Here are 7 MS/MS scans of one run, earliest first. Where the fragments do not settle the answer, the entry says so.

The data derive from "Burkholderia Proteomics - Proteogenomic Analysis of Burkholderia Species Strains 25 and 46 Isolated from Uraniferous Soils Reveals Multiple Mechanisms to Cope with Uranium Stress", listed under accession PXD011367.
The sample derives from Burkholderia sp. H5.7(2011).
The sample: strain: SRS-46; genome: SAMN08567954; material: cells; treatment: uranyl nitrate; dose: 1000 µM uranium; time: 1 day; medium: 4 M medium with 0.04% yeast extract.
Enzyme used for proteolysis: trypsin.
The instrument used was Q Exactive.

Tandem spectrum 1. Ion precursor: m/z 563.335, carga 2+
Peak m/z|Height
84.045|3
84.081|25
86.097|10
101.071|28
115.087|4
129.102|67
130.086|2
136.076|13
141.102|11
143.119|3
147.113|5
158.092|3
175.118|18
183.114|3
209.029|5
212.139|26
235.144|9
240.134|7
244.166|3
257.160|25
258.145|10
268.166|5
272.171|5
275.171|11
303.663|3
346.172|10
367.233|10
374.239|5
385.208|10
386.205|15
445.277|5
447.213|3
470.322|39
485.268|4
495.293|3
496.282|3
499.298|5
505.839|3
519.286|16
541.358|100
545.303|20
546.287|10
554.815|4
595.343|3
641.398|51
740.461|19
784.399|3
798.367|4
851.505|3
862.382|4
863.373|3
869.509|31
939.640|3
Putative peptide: (+57.02)-AKEVPVAVQK [65%]; alternatively AK(+57.02)EVPVAVQK [5%]
The peaks do not settle the modification site.
Ions assigned (first sequence): 84.045: immonium E-H2O, 84.081: immonium K-NH3, 101.071: a1, 129.102: y1-H2O, 130.086: y1-NH3, 147.113: y1, 240.134: b2-NH3, 257.160: b2, 258.145: y2-NH3, 268.166: int(PVA), 275.171: y2, 367.233: int(VPVA), 374.239: y3, 386.205: b3, 445.277: y4, 485.268: b4, 495.293: int(PVAVQ), 554.815: precursor-NH3++, 641.398: y6, 740.461: y7, 851.505: b8, 869.509: y8

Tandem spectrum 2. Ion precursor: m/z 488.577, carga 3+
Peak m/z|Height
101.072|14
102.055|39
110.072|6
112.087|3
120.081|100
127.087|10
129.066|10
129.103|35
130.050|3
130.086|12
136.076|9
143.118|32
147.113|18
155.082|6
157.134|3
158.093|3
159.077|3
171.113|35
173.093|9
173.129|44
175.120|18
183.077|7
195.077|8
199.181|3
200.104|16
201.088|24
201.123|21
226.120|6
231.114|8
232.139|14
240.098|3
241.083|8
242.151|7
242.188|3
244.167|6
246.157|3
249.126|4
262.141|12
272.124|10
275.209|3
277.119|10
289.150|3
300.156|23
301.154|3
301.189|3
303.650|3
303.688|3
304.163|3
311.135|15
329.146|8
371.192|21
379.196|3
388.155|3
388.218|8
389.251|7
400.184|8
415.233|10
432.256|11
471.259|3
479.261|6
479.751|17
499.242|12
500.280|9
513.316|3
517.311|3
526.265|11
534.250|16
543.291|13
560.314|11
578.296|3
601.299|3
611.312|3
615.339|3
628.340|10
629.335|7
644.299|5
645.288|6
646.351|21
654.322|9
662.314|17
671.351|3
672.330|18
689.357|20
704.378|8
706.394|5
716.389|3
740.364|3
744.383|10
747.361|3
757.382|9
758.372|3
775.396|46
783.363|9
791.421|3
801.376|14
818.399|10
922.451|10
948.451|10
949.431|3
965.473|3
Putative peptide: VAEAQFEEQNK(+43.01)K [90%]
Ions assigned: 101.072: immonium Q, 102.055: immonium E, 120.081: immonium F, 129.103: y1-H2O, 130.086: y1-NH3, 143.118: a2, 147.113: y1, 171.113: b2, 272.124: int(AEA), 300.156: b3, 301.189: y2-NH3, 311.135: int(EAQ-H2O), 329.146: int(EAQ), 371.192: b4, 400.184: int(AEAQ), 415.233: y3-NH3, 432.256: y3, 543.291: y4-NH3, 560.314: y4, 671.351: y5-H2O, 672.330: y5-NH3, 689.357: y5, 801.376: y6-NH3, 818.399: y6, 948.451: y7-NH3, 965.473: y7

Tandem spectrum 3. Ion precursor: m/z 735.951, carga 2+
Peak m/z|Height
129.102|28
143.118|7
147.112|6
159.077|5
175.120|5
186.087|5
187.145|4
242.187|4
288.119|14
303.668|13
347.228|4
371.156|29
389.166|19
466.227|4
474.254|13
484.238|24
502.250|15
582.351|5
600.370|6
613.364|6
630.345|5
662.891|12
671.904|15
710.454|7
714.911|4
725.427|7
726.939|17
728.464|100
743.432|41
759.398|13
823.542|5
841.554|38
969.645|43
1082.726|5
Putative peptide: TGETIKIPAAK(+14.02)TVK [85%]
Ions assigned: 129.102: y1-H2O, 147.112: y1, 159.077: b2, 242.187: int(IK), 288.119: b3, 347.228: y3, 371.156: b4-H2O, 389.166: b4, 474.254: a5, 484.238: b5-H2O, 502.250: b5, 613.364: b12++, 630.345: b6, 662.891: b13++, 710.454: y7-H2O, 725.427: b7-H2O, 726.939: precursor-H2O++, 728.464: y7, 743.432: b7, 823.542: y8-H2O, 841.554: y8, 969.645: y9, 1082.726: y10

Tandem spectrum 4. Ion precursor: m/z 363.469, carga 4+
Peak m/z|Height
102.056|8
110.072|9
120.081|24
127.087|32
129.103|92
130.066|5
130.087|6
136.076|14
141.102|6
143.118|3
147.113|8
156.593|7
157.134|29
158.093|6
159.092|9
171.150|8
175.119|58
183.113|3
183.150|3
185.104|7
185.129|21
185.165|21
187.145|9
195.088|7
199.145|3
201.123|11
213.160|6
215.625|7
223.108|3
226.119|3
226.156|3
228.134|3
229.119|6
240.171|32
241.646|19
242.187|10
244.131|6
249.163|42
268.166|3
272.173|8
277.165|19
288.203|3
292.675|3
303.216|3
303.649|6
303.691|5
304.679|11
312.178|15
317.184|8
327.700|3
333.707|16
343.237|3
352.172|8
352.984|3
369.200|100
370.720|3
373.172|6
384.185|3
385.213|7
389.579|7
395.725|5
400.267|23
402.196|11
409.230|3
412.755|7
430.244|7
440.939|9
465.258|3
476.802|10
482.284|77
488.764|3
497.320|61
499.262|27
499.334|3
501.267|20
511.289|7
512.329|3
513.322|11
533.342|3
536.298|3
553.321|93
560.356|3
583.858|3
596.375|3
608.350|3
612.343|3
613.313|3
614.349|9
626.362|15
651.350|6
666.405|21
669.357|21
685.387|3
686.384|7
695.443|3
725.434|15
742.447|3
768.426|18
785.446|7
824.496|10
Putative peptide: KIK(+43.01)DTGVIALGHR [85%]
Ions assigned: 110.072: immonium H, 156.593: y2++, 158.093: y1-NH3, 175.119: y1, 185.104: y3++, 241.646: y4++, 242.187: b2, 277.165: y5++, 312.178: y2, 333.707: y6++, 352.172: y3-NH3, 369.200: y3, 373.172: int(DTGV), 465.258: y4-NH3, 482.284: y4, 501.267: int(IK(+43.01)DT), 511.289: b4-NH3, 536.298: y5-NH3, 553.321: y5, 666.405: y6, 669.357: b6-NH3, 686.384: b6, 768.426: b7-NH3, 785.446: b7

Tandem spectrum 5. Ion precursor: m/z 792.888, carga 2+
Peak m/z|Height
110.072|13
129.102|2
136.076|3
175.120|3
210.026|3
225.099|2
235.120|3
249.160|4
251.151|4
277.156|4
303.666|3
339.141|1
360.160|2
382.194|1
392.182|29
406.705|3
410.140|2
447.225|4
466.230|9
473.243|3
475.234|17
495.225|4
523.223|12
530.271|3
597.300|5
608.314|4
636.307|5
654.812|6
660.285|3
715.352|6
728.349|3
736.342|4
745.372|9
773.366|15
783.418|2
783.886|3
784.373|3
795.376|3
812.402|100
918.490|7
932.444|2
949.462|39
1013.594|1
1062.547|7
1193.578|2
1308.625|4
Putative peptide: not identified

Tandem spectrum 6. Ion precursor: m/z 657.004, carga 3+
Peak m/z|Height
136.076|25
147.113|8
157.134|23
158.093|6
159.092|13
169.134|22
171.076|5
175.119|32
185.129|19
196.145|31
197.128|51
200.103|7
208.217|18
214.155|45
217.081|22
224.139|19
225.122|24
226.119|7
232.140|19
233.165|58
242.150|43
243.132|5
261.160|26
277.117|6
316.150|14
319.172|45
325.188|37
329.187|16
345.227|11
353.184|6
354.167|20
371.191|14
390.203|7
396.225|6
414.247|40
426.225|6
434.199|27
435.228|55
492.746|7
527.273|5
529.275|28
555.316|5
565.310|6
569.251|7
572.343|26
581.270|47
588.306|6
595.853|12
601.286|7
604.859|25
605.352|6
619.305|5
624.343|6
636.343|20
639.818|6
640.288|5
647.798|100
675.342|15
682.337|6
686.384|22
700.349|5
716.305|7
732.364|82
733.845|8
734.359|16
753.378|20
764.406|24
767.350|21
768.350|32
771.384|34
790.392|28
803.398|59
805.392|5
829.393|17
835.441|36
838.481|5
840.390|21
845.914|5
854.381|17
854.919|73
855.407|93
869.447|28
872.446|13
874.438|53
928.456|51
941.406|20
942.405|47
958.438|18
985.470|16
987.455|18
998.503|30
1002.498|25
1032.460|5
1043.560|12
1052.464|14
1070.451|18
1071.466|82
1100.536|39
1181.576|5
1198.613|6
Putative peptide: no confident match

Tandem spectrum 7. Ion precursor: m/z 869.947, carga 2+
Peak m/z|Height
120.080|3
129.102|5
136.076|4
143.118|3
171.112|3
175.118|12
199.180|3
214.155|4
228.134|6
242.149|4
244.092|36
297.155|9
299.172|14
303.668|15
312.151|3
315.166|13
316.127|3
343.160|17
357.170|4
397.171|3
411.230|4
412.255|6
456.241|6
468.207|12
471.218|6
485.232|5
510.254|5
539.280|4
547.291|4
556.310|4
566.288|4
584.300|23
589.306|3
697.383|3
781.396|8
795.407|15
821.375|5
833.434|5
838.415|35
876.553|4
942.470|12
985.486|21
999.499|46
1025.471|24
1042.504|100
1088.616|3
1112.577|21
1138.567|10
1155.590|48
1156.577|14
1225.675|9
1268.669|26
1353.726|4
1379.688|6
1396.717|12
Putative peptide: GDAVQLIGFGSFGSGK(+43.01)R [90%]
Ions assigned: 120.080: immonium F, 143.118: int(AV-CO), 171.112: int(AV), 175.118: y1, 214.155: int(QL-CO), 228.134: int(VQ), 242.149: int(QL), 244.092: b3, 299.172: int(AVQ), 315.166: a4, 343.160: b4, 412.255: int(AVQL), 471.218: b5, 547.291: y5, 556.310: a6, 566.288: b6-H2O, 584.300: b6, 697.383: b7, 781.396: y7, 821.375: y8-NH3, 838.415: y8, 985.486: y9, 1025.471: y10-NH3, 1042.504: y10, 1138.567: y11-NH3, 1155.590: y11, 1268.669: y12, 1379.688: y13-NH3, 1396.717: y13